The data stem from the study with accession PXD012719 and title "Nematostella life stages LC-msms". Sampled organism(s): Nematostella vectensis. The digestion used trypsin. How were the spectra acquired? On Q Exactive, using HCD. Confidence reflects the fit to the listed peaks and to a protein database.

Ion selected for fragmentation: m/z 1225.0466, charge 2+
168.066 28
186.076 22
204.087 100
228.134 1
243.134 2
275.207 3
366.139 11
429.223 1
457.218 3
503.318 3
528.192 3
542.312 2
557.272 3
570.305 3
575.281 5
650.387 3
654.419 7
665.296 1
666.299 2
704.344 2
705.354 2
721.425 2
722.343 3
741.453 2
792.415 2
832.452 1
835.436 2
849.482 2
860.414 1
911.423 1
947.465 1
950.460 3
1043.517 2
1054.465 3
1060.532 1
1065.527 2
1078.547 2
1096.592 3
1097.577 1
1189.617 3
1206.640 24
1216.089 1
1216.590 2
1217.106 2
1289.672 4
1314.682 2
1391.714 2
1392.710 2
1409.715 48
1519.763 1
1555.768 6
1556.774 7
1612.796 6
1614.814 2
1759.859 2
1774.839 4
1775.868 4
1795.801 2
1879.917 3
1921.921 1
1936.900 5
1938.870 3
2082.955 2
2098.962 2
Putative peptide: LELFDN[+1241.4545]QSIK isolated at M+1
Probability: 90%
Modifications: an N-glycan of composition HexNAc3Hex3Fuc1 on N6 | Formula: C102H166N16O52 | Theoretical neutral mass: 2447.0837 Da | Cleavages seen: 3 of 9 | Species: Nematostella vectensis | Residues the ladder does not order: L1-E2, L3-Q7, S8-I9
Matched peaks: 168.066 is HexNAc-2H2O oxonium, 186.076 is HexNAc-H2O oxonium, 204.087 is HexNAc oxonium, 243.134 is b2, 366.139 is HexHexNAc oxonium, 528.192 is Hex2HexNAc oxonium, 860.414 is b7, 1060.532 is b9, 1206.640 is Y0, 1409.715 is Y1, 1555.768 is Y1+Fuc, 1556.774 is Y1+Fuc isotope, 1612.796 is Y2, 1774.839 is Y3, 1936.900 is Y4, 2098.962 is Y5